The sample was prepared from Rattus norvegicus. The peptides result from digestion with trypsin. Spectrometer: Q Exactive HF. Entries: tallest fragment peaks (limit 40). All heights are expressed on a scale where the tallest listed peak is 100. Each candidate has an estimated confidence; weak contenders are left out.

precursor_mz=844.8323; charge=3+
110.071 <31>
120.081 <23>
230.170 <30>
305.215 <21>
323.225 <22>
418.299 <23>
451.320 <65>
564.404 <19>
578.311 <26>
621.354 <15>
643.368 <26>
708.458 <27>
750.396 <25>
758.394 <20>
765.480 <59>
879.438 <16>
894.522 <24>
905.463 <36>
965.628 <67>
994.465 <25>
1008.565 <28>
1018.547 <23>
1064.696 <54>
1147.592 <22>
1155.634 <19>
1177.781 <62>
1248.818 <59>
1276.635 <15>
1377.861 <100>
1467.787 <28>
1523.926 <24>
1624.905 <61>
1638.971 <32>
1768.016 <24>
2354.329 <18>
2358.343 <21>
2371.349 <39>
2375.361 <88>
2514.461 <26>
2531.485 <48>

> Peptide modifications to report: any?
Yes (a TMTpro tag on the N-terminus, a TMTpro tag on K2 and a TMTpro tag on K15).

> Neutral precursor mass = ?
2531.475 Da [(m/z − 1.00728) × 3].

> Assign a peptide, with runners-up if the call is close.
(tmtpro)-IK(tmtpro)DVLAEFNEGGSLK(tmtpro) [99%]

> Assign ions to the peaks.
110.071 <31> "n/a"
120.081 <23> "immonium F"
230.170 <30> "n/a"
305.215 <21> "intact tag"
323.225 <22> "n/a"
418.299 <23> "b1"
451.320 <65> "y1"
564.404 <19> "y2"
578.311 <26> "n/a"
621.354 <15> "n/a"
643.368 <26> "n/a"
708.458 <27> "y4"
750.396 <25> "n/a"
758.394 <20> "n/a"
765.480 <59> "y5"
879.438 <16> "n/a"
894.522 <24> "y6"
905.463 <36> "n/a"
965.628 <67> "b3"
994.465 <25> "n/a"
1008.565 <28> "y7"
1018.547 <23> "n/a"
1064.696 <54> "b4"
1147.592 <22> "n/a"
1155.634 <19> "y8"
1177.781 <62> "b5"
1248.818 <59> "b6"
1276.635 <15> "n/a"
1377.861 <100> "b7"
1467.787 <28> "n/a"
1523.926 <24> "n/a"
1624.905 <61> "n/a"
1638.971 <32> "b9"
1768.016 <24> "b10"
2354.329 <18> "n/a"
2358.343 <21> "n/a"
2371.349 <39> "n/a"
2375.361 <88> "n/a"
2514.461 <26> "n/a"
2531.485 <48> "n/a"

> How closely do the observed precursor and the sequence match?
Computed m/z 844.8333, giving -1.2 ppm error.

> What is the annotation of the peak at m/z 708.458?
The ion at m/z 708.458 is y4, corresponding to the last 4 residues (GSLK), charge 1+.